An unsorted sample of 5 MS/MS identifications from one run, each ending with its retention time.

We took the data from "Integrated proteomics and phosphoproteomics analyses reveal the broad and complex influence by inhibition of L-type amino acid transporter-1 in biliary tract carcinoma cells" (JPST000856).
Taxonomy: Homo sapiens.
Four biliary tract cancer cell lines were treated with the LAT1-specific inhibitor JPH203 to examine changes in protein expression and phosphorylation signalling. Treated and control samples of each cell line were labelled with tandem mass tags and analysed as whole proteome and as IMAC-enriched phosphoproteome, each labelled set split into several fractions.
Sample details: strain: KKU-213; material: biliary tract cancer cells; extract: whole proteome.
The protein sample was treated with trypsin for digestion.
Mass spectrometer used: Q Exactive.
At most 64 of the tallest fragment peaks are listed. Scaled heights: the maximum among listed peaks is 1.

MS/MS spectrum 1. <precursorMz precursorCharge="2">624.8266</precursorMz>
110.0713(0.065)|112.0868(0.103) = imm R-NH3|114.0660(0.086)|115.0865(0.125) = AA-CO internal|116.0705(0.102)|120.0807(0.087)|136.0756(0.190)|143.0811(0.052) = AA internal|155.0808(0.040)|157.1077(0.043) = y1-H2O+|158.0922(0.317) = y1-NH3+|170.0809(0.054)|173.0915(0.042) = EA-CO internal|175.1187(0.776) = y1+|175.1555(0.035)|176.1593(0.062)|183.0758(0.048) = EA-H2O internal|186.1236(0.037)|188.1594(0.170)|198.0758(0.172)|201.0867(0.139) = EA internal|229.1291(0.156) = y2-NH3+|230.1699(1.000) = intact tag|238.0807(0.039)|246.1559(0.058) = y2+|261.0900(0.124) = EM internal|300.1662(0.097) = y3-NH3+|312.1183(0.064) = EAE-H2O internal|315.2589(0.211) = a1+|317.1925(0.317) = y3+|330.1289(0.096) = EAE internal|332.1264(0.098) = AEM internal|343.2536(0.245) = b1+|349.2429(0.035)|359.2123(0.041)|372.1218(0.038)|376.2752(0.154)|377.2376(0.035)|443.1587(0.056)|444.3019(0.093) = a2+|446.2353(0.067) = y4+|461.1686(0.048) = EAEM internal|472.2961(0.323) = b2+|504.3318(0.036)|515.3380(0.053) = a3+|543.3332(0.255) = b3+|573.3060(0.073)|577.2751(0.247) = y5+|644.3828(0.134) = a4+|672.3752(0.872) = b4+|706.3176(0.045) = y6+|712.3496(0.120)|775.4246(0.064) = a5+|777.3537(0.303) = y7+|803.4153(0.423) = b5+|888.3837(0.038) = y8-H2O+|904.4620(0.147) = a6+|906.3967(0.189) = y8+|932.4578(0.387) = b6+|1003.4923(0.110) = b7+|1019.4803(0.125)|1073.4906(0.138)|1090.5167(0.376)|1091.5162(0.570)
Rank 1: [TMT6plex]-LEAEMEAAR, probability 0.99
Retention time: 77.2 min

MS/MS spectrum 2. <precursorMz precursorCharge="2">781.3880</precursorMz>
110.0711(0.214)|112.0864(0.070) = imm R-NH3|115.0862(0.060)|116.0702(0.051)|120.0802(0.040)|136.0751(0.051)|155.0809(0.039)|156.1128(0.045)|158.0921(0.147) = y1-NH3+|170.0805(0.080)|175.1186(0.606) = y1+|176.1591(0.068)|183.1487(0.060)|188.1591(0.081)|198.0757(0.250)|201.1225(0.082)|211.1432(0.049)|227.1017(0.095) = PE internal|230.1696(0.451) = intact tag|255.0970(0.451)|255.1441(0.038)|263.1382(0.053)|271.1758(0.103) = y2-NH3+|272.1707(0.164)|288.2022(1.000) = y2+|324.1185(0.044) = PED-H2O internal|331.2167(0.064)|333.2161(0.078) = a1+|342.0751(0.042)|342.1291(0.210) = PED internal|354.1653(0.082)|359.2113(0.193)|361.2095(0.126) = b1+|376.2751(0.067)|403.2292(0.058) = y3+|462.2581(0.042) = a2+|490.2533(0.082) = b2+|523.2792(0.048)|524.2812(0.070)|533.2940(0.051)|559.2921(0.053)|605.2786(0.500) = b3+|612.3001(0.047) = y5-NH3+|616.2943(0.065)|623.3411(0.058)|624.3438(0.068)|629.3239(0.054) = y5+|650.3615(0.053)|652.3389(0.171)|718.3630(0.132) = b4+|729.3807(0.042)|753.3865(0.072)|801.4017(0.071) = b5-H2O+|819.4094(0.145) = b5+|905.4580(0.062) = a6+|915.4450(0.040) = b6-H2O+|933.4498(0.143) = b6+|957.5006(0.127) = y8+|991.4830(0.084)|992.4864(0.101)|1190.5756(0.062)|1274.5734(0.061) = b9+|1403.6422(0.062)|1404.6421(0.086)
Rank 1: [TMT6plex]-MEDLTNPEDIR, probability 0.99
Retention time: 90.6 min

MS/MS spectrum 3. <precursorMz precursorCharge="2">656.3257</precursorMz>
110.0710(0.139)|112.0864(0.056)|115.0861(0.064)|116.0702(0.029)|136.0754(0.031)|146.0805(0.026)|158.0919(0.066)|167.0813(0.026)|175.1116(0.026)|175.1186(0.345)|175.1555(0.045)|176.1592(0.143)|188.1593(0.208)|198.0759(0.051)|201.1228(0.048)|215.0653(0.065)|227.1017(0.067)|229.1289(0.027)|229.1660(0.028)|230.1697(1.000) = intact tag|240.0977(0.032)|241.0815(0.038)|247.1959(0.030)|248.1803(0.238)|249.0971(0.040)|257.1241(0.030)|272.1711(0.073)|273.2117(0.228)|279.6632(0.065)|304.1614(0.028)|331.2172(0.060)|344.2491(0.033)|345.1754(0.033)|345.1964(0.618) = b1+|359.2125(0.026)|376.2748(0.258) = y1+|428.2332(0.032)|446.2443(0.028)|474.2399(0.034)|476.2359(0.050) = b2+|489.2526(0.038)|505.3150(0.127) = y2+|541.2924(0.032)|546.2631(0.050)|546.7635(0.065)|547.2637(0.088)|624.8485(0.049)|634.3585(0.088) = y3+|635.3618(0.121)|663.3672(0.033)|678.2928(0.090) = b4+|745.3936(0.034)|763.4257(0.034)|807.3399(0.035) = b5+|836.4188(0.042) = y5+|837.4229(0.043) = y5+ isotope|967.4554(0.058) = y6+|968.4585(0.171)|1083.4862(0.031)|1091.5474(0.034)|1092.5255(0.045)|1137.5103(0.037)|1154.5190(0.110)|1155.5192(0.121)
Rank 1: [TMT6plex]-DMDSEEK[TMT6plex], probability 0.95
Retention time: 55.3 min

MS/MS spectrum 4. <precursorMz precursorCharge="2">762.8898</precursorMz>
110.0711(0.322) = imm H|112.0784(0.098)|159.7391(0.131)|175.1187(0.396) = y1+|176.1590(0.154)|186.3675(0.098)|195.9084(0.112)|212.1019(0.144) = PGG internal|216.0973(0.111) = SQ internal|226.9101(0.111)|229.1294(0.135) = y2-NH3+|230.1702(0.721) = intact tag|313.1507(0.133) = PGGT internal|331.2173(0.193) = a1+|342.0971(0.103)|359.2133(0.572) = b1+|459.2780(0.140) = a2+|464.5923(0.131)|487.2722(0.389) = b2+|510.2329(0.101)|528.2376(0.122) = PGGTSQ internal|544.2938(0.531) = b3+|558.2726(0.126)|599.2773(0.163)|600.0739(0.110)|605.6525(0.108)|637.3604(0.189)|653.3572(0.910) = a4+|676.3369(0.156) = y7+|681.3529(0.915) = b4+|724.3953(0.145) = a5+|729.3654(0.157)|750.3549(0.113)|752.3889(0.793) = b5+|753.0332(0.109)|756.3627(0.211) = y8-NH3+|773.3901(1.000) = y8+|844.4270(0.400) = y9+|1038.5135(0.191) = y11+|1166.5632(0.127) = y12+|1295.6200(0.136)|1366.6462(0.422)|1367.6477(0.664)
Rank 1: [TMT6plex]-EQGHAPGGTSQAR, probability 0.99
Retention time: 29.5 min

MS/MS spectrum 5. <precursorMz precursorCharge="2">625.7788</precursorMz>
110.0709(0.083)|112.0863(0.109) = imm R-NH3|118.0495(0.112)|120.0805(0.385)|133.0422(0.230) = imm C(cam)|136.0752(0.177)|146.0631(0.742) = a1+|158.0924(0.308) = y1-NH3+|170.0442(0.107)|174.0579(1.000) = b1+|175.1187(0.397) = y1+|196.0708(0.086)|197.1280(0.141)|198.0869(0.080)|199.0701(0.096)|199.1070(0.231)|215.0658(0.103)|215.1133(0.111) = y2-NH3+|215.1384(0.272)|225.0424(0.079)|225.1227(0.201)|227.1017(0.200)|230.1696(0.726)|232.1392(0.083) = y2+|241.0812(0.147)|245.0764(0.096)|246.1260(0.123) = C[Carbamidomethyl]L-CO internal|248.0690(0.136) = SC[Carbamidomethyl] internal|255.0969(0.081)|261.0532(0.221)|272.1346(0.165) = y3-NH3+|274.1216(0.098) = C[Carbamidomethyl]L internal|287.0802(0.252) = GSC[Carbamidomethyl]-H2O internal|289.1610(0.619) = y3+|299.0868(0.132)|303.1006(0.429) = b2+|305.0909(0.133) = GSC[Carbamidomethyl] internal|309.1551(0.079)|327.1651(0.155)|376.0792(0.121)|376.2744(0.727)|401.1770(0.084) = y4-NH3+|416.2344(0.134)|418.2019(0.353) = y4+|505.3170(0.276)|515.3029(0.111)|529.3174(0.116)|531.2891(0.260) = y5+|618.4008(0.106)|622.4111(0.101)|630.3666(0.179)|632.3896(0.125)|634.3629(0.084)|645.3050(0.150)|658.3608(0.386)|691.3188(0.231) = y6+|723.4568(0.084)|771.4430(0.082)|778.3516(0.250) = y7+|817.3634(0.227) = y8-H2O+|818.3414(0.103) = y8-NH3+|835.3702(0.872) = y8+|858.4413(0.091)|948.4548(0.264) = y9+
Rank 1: [Acetyl]-MELGSC[Carbamidomethyl]LEGGR, probability 0.99
Retention time: 94.6 min